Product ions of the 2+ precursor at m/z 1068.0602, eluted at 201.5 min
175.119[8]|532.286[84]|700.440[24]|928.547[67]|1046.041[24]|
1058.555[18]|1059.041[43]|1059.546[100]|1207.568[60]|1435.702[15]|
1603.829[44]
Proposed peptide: RFLDENGFLDVETPILTR
Match confidence: uncertain, 60%
Explained peaks: y1 at 175.119 | b4 at 532.286 | y6 at 700.440 | y8 at 928.547 | p-18(2+) at 1059.041 | p-17(2+) at 1059.546 | b10 at 1207.568 | b12 at 1435.702 | y14 at 1603.829

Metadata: The sample analysed here came from Pseudomonas putida KT2440. Conditions of this sample: strain: PaW85 (KT2440 isogenic); material: whole cells; genotype: rluA deletion; medium: M9 glucose + casamino acids; time: mid-log phase. Digested with trypsin. Measurements were performed with LTQ Orbitrap XL as the instrument.